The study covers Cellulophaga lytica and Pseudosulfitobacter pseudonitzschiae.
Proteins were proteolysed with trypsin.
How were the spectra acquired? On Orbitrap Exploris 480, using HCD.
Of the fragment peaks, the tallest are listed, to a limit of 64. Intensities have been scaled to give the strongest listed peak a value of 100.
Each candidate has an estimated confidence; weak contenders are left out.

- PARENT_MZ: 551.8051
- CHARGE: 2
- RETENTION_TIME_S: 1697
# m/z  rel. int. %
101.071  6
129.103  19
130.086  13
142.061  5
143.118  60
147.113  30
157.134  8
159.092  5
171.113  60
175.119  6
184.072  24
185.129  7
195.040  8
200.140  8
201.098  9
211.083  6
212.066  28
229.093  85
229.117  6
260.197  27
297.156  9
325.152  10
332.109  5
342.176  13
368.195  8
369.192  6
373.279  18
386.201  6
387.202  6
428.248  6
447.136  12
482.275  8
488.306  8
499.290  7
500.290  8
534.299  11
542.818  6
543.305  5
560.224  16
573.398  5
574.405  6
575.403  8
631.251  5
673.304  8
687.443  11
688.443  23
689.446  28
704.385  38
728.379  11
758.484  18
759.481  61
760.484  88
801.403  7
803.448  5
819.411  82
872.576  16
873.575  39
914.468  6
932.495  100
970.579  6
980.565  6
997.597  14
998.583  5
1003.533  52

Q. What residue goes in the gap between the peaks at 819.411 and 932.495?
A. Taking the difference yields 113.084, in agreement with leucine or isoleucine (L/I), residue mass 113.084.

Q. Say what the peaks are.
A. {"129.10": "y1-H2O", "130.09": "y1-NH3", "143.12": "a2", "147.11": "y1", "157.13": "AL-CO internal", "171.11": "b2", "185.13": "AL internal", "229.12": "LD internal", "260.20": "y2", "332.11": "DSE internal", "373.28": "y3", "447.14": "DSED internal", "488.31": "y4", "704.39": "y6", "801.40": "y7-H2O", "819.41": "y7", "932.50": "y8", "1003.53": "y9"}

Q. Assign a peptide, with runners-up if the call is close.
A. VALDSEDILK (almost certain)

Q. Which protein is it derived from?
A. PSP1 domain protein (Celly_1415, F0RHX8, Cellulophaga lytica), residues 107 to 116.

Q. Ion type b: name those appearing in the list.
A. b2.

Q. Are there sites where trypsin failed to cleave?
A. Zero missed sites.